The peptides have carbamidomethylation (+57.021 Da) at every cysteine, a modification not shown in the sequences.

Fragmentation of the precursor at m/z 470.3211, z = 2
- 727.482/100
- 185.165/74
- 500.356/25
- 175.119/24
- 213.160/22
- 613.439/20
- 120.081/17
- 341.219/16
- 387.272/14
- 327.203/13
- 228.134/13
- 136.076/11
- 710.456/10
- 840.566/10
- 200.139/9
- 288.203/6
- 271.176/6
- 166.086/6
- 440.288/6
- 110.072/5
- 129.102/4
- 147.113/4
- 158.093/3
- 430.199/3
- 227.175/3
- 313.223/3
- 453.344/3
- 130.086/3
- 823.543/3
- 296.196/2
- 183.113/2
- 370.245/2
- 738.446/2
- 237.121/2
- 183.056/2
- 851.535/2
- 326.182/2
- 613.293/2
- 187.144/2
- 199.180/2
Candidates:
1. VINLLVLR | 99%
Elemental formula: C44H82N12O10
Calculated monoisotopic mass: 938.6277 Da
Precursor error: -0.0 ppm
Share of listed intensity explained: 83%
Backbone bonds with an ion: 7 of 7
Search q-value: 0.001
Protein: tRNA (32-2'-O)-methyltransferase regulator THADA (LOC118267903, A0A9R0DP01)
Protein's organism: Spodoptera frugiperda
Residues the ladder does not order: none
Peak labels:
175.12  y1
288.20  y2
387.27  y3
500.36  y4
613.44  y5
727.48  y6
840.57  y7
213.16  b2
327.20  b3
440.29  b4
158.09  y1-NH3
271.18  y2-NH3
370.25  y3-NH3
710.46  y6-NH3
823.54  y7-NH3
185.17  a2
199.18  int LL-CO
200.14  int IN-CO
227.18  int LL
228.13  int IN
341.22  int INL

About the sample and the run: Organisms in this study: Spodoptera frugiperda and Trichoplusia ni. Experimental condition: strain: Sf21; material: cells; extract: tryptic peptides, high pH reversed-phase prefractionated; method: MaxQuant Andromeda peak list, HCD FTMS. For digestion, trypsin was used. The software merged each recognised isotope cluster into one peak at charge 1.